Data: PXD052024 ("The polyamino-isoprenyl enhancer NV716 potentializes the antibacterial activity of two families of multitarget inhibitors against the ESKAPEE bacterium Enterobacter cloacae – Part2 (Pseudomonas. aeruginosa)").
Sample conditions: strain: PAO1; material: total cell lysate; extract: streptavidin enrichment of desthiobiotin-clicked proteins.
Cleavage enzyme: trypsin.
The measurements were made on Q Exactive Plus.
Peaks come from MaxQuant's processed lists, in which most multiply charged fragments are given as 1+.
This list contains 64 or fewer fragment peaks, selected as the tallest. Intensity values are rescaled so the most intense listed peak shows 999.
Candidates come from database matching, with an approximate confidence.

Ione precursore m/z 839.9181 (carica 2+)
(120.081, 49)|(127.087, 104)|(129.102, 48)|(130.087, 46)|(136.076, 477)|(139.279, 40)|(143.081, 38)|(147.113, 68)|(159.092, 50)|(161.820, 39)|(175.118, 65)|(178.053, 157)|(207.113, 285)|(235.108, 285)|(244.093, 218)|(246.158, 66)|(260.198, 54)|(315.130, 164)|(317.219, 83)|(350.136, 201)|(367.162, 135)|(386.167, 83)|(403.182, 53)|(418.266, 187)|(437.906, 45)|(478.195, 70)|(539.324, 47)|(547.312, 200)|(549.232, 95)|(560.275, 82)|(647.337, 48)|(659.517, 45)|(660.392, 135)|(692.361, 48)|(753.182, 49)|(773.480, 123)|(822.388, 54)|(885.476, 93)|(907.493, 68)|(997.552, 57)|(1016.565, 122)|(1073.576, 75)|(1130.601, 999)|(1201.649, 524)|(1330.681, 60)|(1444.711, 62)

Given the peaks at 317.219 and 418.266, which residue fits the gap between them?
The distance between the peaks is 101.047, which fits the residue mass of threonine (T), 101.048.

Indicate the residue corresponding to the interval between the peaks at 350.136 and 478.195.
The two peaks differ by 128.059; this matches glutamine (Q), residue mass 128.059.

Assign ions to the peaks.
147.113 (y1 +K), 260.198 (y2 +I), 317.219 (y3 +G), 418.266 (y4 +T), 547.312 (y5 +E), 660.392 (y6 +L), 773.480 (y7 +L), 1016.565 (y9 +NE), 1073.576 (y10 +G), 1130.601 (y11 +G), 1201.649 (y12 +A), 235.108 (b2 +YA), 350.136 (b3 +D), 478.195 (b4 +Q), 549.232 (b5 +A), 129.102 (y1-H2O), 130.087 (y1-NH3), 207.113 (a2), 244.093 (internal DQ), 315.130 (internal ADQ), 386.167 (internal ADQA), 136.076 (immonium Y)

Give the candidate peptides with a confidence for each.
#1 YADQAGGNELLETGIK - near certain

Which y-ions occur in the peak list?
y1, y2, y3, y4, y5, y6, y7, y9, y10, y11 and y12.

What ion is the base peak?
The annotation at m/z 1130.601 is y11, which stands for the last 11 residues (GGNELLETGIK), charge 1+.

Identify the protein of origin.
ATP synthase subunit beta (atpD, Q9HT20), residues 115 to 130.